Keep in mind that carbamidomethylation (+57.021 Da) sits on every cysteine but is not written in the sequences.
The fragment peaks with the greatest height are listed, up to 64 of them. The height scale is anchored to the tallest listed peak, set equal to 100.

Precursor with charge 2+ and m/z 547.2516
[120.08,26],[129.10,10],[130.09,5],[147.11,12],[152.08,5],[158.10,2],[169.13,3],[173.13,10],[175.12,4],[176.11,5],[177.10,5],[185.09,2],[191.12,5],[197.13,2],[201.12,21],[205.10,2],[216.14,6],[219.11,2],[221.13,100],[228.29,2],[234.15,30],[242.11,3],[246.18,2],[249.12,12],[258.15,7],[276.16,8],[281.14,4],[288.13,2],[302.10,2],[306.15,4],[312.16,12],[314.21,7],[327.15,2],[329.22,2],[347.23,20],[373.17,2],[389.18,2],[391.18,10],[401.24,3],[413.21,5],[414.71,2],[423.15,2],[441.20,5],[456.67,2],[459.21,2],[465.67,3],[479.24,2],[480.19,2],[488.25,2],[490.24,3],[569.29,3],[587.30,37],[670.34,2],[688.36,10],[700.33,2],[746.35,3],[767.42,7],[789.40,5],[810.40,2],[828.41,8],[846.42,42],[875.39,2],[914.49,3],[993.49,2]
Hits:
1) AFEAFDHEK - 0.85
Mods: none; Formula: C50H68N12O16; Calculated monoisotopic mass: 1092.4876 Da; Matched intensity: 16%; Cleavages seen: 4 of 8; Species: Bombyx mori; Measured neutral mass: 1092.489 Da; Order taken from the database: A1-F2, A4-H7
What each peak is: imm. F = 120.08; y1 = 147.11; y1-H2O = 129.10; y2 = 276.16; y2-H2O = 258.15; a2 = 191.12; y1-NH3 = 130.09; y6 = 746.35; b2 = 219.11; y7 = 875.39
Probable second peptide in the scan: TFGTTPVDEK, 2+, precursor 547.77. Ions: b2 = 249.12; b3 = 306.15; y3 = 391.18; y5 = 587.30; y6 = 688.36; y7 = 789.40; y8 = 846.42; y9 = 993.49

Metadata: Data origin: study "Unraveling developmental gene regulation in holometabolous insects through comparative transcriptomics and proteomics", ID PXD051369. The sample was sourced from Bombyx mori. Recorded for this sample: material: whole animal; time: pupa, day 3 post-pupation; stage: pupa. Proteins were proteolysed with trypsin. Fragment spectra were generated by HCD and measured on Orbitrap Exploris 480.